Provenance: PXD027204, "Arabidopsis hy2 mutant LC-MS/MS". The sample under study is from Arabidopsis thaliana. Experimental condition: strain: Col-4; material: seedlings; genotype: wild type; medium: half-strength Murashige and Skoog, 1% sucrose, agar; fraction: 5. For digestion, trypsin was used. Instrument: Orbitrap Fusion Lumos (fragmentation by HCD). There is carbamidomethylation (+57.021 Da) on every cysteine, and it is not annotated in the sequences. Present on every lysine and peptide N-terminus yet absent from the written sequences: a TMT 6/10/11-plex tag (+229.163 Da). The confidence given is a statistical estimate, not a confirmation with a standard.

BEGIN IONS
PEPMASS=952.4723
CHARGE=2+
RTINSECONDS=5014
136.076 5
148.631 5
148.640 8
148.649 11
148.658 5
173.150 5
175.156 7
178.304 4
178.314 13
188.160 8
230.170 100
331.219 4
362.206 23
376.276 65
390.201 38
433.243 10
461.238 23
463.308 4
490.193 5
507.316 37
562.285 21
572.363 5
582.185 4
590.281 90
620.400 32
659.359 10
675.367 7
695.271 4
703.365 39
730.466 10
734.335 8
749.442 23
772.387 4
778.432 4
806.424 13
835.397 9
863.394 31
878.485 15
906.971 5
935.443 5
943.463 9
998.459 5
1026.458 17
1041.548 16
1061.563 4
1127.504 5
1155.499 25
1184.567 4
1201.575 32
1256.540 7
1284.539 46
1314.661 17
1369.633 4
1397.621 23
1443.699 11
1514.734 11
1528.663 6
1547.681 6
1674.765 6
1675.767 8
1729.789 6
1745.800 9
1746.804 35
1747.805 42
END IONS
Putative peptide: CAEICYEELMK
Confidence: confident, 99%
Also possible: none
Modifications: only the fixed ones | Elemental formula: C76[13C]8H136N16[15N]2O25S3 | Matched intensity: 75% | Bonds covered: 10 of 10 | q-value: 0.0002 | Observed mass: 1902.930 Da
Explained peaks:
- y1 +K, 376.276
- y2 +M, 507.316
- y3 +L, 620.400
- y4 +E, 749.442
- y5 +E, 878.485
- y6 +Y, 1041.548
- y7 +C, 1201.575
- y8 +I, 1314.661
- y9 +E, 1443.699
- y10 +A, 1514.734
- b1 +C, 390.201
- b2 +A, 461.238
- b3 +E, 590.281
- b4 +I, 703.365
- b5 +C, 863.394
- b6 +Y, 1026.458
- b7 +E, 1155.499
- b8 +E, 1284.539
- b9 +L, 1397.621
- b10 +M, 1528.663
- a1, 362.206
- a2, 433.243
- a3, 562.285
- a4, 675.367
- a5, 835.397
- a6, 998.459
- a7, 1127.504
- a8, 1256.540
- a9, 1369.633
- precursor-H2O++, 943.463
- internal CYEE, 582.185
- Y immonium, 136.076
- cleaved tag, 230.170